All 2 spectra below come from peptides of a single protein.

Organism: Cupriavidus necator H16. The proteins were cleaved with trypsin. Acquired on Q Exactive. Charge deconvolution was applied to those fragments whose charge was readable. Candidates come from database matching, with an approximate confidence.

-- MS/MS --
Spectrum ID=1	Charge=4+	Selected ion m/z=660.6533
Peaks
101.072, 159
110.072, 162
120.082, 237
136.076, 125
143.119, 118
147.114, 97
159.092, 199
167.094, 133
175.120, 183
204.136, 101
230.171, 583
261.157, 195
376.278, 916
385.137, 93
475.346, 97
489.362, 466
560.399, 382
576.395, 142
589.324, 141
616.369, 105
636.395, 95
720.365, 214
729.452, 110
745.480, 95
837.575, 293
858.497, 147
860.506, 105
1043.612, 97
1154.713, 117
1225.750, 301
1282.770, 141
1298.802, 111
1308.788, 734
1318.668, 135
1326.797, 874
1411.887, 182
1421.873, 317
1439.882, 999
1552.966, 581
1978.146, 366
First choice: (tmt)-HK(tmt)IPYGATLLVQDGQAIK(tmt)
Posterior probability: 0.99
Alternative assignments: none
Annotation: 376.278 (y1), 489.362 (y2), 560.399 (y3), 745.480 (y5), 860.506 (y6), 837.575 (b3), 1154.713 (b6), 1225.750 (b7), 1326.797 (b8), 1439.882 (b9), 1552.966 (b10), 1308.788 (b8-H2O), 1421.873 (b9-H2O), 1298.802 (a8), 1411.887 (a9), 101.072 (immonium Q), 110.072 (immonium H), 136.076 (immonium Y), 230.171 (cleaved tag)

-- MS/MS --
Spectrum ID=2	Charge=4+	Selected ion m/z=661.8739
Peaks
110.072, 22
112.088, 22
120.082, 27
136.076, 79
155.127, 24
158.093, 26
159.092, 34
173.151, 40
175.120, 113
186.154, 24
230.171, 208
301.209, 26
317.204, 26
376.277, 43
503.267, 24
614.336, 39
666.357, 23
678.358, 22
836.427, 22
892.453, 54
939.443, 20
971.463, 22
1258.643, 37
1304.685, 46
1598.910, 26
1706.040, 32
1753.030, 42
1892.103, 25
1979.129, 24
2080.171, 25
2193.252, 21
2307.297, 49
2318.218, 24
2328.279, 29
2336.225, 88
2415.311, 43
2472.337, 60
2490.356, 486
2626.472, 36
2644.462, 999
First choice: (tmt)-SWSYGEVK(tmt)K(tmt)PETINYR
Posterior probability: 0.99
Alternative assignments: none
Annotation: 175.120 (y1), 666.357 (y5), 892.453 (y7), 1706.040 (y10), 1892.103 (y12), 2328.279 (y15), 317.204 (b1), 939.443 (b6), 1753.030 (b9), 1979.129 (b11), 2080.171 (b12), 2193.252 (b13), 2307.297 (b14), 158.093 (y1-NH3), 2644.462 (precursor), 112.088 (immonium R-NH3), 136.076 (immonium Y), 159.092 (immonium W), 230.171 (cleaved tag)

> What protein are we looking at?
DNA-directed RNA polymerase subunit beta' (rpoC, Q0K607).

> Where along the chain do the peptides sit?
SWSYGEVKKPETINYR (32-47), HKIPYGATLLVQDGQAIK (1002-1019).

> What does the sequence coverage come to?
They cover 34 of 1415 residues (2%).